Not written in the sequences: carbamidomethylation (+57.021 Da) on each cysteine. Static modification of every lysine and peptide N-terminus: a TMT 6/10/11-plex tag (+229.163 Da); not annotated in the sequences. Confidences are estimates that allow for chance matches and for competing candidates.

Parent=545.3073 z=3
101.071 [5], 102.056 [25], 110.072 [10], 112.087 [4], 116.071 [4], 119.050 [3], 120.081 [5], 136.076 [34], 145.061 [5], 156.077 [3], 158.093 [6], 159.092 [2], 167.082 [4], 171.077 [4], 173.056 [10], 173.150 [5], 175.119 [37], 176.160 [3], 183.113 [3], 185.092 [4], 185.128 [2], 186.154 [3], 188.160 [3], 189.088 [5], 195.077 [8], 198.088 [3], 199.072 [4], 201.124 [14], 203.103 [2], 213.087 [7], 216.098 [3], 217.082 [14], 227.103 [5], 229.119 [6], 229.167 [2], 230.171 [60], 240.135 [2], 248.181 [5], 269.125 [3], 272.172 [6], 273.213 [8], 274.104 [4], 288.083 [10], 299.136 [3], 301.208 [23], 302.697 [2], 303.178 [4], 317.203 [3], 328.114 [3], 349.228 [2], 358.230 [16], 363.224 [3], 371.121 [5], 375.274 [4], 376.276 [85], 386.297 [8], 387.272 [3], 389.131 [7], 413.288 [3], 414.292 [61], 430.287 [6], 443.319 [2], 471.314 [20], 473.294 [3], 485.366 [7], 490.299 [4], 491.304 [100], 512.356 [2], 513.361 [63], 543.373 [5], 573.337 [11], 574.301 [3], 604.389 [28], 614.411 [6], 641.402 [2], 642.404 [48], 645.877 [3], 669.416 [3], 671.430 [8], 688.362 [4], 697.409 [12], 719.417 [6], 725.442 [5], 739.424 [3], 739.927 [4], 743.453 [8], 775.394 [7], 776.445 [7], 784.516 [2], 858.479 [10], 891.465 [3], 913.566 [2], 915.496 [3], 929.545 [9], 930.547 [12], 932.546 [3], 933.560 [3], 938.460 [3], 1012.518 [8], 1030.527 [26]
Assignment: ALVETDGDLDK
Probability: 0.99
Monoisotopic mass: 1632.8976 Da
Error: +1.5 ppm
Share of listed intensity explained: 65%
Backbone bonds with an ion: 10 of 10
Residues whose order the peaks leave open: none
Annotated peaks:
| m/z | ion |
|---|---|
| 491.304 | y(2) |
| 376.276 | y(1) |
| 513.361 | b(3) |
| 414.292 | b(2) |
| 230.171 | tag ion |
| 642.404 | b(4) |
| 604.389 | y(3) |
| 1030.527 | b(8) |
| 102.056 | Imm-E |
| 301.208 | b(1) |
| 201.124 | int. VE-CO |
| 217.082 | int. TD |
| 858.479 | b(6) |
| 173.056 | int. DG |
| 288.083 | int. DGD |
| 1012.518 | b(8)-H2O |
| 386.297 | a(2) |
| 273.213 | a(1) |
| 743.453 | b(5) |
| 776.445 | y(5) |
| 389.131 | int. TDGD |
| 485.366 | a(3) |
| 614.411 | a(4) |
| 229.119 | int. VE |
| 719.417 | y(4) |
| 145.061 | int. DG-CO |
| 725.442 | b(5)-H2O |
| 189.088 | int. TD-CO |
| 274.104 | int. TDG |
| 199.072 | int. TD-H2O |
| 915.496 | b(7) |
| 891.465 | y(6) |
| 473.294 | y(2)-H2O |
| 302.697 | y(3)^2 |

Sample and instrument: Digest: trypsin. The instrument was Q Exactive, and the fragmentation method was HCD.